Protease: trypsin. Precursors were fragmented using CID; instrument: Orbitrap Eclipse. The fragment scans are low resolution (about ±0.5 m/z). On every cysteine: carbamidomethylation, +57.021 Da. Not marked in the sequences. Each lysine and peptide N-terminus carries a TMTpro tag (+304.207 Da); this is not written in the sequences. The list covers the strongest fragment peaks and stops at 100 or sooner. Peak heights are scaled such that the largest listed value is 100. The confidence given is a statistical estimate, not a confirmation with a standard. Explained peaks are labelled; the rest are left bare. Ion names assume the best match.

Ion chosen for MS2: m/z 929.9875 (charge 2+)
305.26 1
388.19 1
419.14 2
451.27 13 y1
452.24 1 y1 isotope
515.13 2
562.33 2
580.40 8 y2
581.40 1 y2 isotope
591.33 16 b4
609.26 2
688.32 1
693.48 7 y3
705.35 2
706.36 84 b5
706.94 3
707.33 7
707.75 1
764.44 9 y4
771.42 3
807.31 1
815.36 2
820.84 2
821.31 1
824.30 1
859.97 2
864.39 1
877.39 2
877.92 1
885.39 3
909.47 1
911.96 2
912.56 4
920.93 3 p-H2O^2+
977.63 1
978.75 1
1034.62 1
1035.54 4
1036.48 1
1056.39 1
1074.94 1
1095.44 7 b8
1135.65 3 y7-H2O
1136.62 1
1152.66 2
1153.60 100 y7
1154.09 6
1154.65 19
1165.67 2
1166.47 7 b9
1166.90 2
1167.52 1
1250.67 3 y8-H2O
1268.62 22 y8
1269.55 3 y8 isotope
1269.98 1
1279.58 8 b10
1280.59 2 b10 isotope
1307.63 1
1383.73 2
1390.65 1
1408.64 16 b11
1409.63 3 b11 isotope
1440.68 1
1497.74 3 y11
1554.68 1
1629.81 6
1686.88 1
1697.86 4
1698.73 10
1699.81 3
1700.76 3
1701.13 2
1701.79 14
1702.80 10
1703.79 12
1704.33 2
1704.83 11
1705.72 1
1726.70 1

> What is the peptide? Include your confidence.
GGGDDPEYALEK
Assignment confidence: confident
Other contenders: none found

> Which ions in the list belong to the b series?
b4, b5, b8, b9, b10 and b11.

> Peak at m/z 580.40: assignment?
The annotation at m/z 580.40 is y2, which stands for the last 2 residues (EK), charge 1+.

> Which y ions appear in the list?
y1, y2, y3, y4, y7, y8 and y11.

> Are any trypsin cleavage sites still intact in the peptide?
Zero missed sites.